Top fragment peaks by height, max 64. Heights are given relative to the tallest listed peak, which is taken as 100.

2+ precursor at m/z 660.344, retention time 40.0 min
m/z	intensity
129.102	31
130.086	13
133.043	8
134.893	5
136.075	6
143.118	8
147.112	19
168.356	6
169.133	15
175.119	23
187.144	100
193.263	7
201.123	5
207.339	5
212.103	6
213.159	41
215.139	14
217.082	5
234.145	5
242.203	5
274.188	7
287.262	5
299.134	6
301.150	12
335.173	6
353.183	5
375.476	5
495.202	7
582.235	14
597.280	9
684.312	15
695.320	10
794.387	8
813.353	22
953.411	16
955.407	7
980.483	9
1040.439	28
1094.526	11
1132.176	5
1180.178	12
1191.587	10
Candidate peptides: {"KPNSVVISC[Carbamidomethyl]GMK": "99%"}
Mods: carbamidomethylation on C9 | Elemental formula: C55H98N16O17S2 | Monoisotopic mass: 1318.6737 Da | Intensity explained: 26% | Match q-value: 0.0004 | Order taken from the database: S4-V5, G10-M11
Identified fragments: y1-18 = 129.102; y1-17 = 130.086; C(cam) immonium = 133.043; y1 = 147.112; y3 = 335.173; y4 = 495.202; y5 = 582.235; y6 = 695.320; y7 = 794.387; y9 = 980.483; y10 = 1094.526; y11 = 1191.587

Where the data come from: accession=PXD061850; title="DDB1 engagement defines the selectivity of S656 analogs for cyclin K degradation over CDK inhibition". This sample is of Homo sapiens origin. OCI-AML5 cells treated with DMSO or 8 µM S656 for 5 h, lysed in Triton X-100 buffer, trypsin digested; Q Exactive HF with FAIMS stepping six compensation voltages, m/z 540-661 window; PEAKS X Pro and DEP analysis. Recorded for this sample: strain: OCI-AML5; material: cells. The protease used was trypsin. MS instrument: Q Exactive HF | fragmentation: HCD.